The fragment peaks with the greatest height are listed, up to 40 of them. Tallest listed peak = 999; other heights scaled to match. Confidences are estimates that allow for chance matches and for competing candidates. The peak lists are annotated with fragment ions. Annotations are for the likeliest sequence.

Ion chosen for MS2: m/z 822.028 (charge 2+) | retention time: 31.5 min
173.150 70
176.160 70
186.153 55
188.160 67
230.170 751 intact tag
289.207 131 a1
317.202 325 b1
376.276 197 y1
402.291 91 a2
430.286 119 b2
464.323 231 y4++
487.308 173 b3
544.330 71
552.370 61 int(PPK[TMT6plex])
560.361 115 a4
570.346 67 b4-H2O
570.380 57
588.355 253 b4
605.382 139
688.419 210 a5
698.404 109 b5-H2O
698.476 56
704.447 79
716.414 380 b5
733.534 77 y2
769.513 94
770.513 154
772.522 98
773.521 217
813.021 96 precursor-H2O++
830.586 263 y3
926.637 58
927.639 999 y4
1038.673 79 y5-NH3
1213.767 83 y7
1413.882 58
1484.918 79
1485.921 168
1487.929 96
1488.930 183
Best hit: [TMT6plex]-SLGTQPPK[TMT6plex]K[TMT6plex]
Assignment confidence: 99%
Modified residues: a TMT 6/10/11-plex tag on the N-terminus, a TMT 6/10/11-plex tag on K8 and a TMT 6/10/11-plex tag on K9
Monoisotopic mass: 1642.0386 Da
Explained intensity: 72%
Bond coverage: 8 of 8
Precursor neutral mass: 1642.041 Da
Order not shown by the fragments: none

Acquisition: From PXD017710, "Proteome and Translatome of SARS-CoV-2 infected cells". The sample material stems from Homo sapiens. The digest was prepared with trypsin. The measurements used Q Exactive HF as the mass spectrometer and HCD for fragmentation.